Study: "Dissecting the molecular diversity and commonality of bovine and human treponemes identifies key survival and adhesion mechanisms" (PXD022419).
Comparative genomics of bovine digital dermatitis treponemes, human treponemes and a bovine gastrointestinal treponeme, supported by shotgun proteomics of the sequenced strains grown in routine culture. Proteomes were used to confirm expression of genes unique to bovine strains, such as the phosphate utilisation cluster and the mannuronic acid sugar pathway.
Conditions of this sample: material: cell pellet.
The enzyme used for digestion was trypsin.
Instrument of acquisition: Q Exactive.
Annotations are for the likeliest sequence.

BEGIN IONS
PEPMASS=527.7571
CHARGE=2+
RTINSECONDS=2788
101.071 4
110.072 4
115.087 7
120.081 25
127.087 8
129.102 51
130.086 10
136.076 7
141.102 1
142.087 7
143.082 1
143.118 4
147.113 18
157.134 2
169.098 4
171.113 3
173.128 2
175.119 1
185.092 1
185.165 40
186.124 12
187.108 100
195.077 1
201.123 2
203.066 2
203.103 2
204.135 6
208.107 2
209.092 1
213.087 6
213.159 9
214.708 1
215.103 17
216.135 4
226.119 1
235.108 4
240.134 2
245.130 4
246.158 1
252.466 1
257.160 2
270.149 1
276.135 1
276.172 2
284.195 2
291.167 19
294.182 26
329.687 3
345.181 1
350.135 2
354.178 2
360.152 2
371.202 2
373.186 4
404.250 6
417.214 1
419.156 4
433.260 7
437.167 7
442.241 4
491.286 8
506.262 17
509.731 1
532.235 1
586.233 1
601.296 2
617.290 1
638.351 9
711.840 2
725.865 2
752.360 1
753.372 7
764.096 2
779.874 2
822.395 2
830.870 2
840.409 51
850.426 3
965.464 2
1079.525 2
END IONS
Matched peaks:
147.113: y_1
204.135: y_2
291.167: y_3
404.250: y_4
491.286: y_5
638.351: y_6
753.372: y_7
840.409: y_8
215.103: b_2
129.102: y_1-H2O
130.086: y_1-NH3
186.124: y_2-H2O
822.395: y_8-H2O
187.108: a_2
173.128: SL-CO internal
201.123: SL internal
203.066: SD internal
235.108: FS internal
350.135: SDF internal
437.167: SDFS internal
120.081: imm(F)
Likeliest peptide: DVSDFSLSGK
Conf.: near certain
Close rivals: nothing close
PTMs: none
Precursor mass error: +1.7 ppm
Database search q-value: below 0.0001
Another precursor seems to contribute: LVAAGKNPFQLDSKEPDFK (4+, m/z 526.78): b_2 213.159, b_3 284.195, y_2 294.182, y_4 506.262, y_7 850.426, y_8 965.464